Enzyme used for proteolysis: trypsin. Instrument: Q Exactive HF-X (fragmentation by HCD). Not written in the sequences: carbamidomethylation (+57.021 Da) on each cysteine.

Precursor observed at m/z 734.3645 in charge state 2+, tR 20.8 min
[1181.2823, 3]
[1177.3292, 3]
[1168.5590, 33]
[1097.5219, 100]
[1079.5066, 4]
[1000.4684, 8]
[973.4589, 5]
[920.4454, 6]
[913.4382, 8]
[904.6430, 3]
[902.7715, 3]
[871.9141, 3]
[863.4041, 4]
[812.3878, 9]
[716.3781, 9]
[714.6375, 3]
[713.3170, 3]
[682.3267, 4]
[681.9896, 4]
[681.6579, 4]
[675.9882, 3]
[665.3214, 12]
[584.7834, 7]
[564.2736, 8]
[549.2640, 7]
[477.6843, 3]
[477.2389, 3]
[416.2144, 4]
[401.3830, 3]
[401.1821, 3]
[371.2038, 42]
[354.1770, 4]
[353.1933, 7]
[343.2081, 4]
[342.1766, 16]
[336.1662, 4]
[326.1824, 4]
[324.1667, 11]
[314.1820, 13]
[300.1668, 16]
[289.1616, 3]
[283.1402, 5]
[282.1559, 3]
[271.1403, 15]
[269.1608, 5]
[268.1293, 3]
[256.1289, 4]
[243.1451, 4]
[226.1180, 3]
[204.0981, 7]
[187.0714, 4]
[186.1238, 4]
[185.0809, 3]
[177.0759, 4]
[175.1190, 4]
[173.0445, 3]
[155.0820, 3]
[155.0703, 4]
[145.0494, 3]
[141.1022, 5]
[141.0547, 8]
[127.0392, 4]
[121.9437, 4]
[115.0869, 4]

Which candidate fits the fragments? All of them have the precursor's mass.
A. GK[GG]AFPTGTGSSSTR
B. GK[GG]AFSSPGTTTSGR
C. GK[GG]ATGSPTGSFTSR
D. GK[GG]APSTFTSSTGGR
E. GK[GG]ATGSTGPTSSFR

D = GK[GG]APSTFTSSTGGR. In terms of matched b and y ions, the counts are 8 for A, 7 for B, 7 for C, 14 for D and 7 for E.

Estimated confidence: secure, 99%
Explained peaks: y1 175.1190 | int(APS) 256.1289 | b2-18 282.1559 | b2-17 283.1402 | y3 289.1616 | b2 300.1668 | int(K[GG]A) 314.1820 | a3 343.2081 | b3-18 353.1933 | b3-17 354.1770 | b3 371.2038 | y5 477.2389 | y11^2 549.2640 | y6 564.2736 | y12^2 584.7834 | y7 665.3214 | y8 812.3878 | y9 913.4382 | y10 1000.4684 | y11-18 1079.5066 | y11 1097.5219 | y12 1168.5590